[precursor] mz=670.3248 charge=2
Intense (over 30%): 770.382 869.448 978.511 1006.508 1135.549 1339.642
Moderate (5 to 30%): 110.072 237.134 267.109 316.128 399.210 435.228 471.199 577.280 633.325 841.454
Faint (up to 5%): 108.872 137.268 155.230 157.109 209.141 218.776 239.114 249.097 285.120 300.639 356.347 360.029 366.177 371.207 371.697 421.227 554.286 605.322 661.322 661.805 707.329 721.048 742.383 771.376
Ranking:
#1 RQNPHHVHEW | very high
Molecular formula: C59H82N22O15; Monoisotopic mass: 1338.6330 Da; Precursor error: +1.5 ppm; Explained intensity: 92%; Bonds covered: 6 of 9; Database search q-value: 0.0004; Protein: Pre-mRNA-splicing factor SYF1 (XAB2, Q9HCS7); Protein positions: 351-360; Organism: Homo sapiens; Order not shown by the fragments: R1-N3, P4-H5
Peak labels: H immonium (110.072) | internal-HV-CO (209.141) | internal-HV (237.134) | internal-HE-CO (239.114) | internal-HE-H2O (249.097) | internal-HE (267.109) | y2-H2O (316.128) | internal-VHE (366.177) | b3 (399.210) | b7++ (435.228) | y3 (471.199) | b5 (633.325) | parent-H2O++ (661.322) | parent-NH3++ (661.805) | y5 (707.329) | a6 (742.383) | b6 (770.382) | a7 (841.454) | b7 (869.448) | a8 (978.511) | b8 (1006.508) | b9 (1135.549) | parent (1339.642)

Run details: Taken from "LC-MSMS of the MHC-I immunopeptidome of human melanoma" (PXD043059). Organism of origin: Homo sapiens. Recorded for this sample: extract: MHC class I immunoprecipitated peptides. The spectra come from peptides that were not subjected to protease digestion. Data acquired on orbitrap.